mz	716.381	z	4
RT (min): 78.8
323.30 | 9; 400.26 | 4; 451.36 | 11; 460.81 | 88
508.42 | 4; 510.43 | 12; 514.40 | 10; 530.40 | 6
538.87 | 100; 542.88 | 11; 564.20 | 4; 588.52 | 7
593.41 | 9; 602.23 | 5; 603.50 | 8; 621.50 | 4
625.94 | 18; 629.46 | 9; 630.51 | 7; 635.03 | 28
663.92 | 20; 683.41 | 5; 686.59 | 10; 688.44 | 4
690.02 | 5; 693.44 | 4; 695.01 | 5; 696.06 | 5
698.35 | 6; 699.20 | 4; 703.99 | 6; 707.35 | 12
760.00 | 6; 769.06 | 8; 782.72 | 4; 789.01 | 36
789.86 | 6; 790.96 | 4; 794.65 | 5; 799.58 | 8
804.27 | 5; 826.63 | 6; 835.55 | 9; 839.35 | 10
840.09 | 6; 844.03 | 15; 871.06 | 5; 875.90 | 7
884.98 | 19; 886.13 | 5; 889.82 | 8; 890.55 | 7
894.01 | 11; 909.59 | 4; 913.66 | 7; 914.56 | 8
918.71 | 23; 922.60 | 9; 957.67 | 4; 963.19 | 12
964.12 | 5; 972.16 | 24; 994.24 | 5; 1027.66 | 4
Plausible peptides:
#1 [+304.2071]-GPAVGIDLGTTYSC[+47.9847]VGVFQHGK[+304.2071] (prob. 0.90)
PTMs: a TMTpro tag on the N-terminus, trioxidation on C14 and a TMTpro tag on K22 | Chemical formula: C114[13C]14H202N28[15N]4O39S | Protein match: Heat shock cognate 71 kDa protein (HSPA8, P11142) | Residues: 4-25 | Residues the ladder does not order: G1-A3, G9-T10, C14-V15, F18-Q19
Peak annotations: {"451.36": "y1", "508.42": "y2", "323.30": "y3(2+)", "460.81": "y5(2+)", "510.43": "y6(2+)", "538.87": "y7(2+)", "663.92": "y9(2+)", "707.35": "y10(2+)", "789.01": "y11(2+)", "839.35": "y12(2+)", "918.71": "y14(2+)", "530.40": "b3", "629.46": "b4", "686.59": "b5", "799.58": "b6", "914.56": "b7", "1027.66": "b8", "769.06": "b13(2+)", "894.01": "b15(2+)", "922.60": "b16(2+)", "972.16": "b17(2+)", "635.03": "b11-18(2+)", "835.55": "b14-18(2+)", "884.98": "b15-18(2+)", "963.19": "b17-18(2+)"}

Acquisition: Species: Homo sapiens. Sample conditions: material: retina (macular punch inferior to fovea); mixed in multiplex: post-mortem interval 12 h and 18 h, 7 donors; fraction: high pH fraction 30% acetonitrile. Peptides were produced with trypsin as the protease. The measurements used Orbitrap Eclipse as the mass spectrometer and CID for fragmentation. Low-resolution MS/MS; allow 0.5 m/z on fragment masses.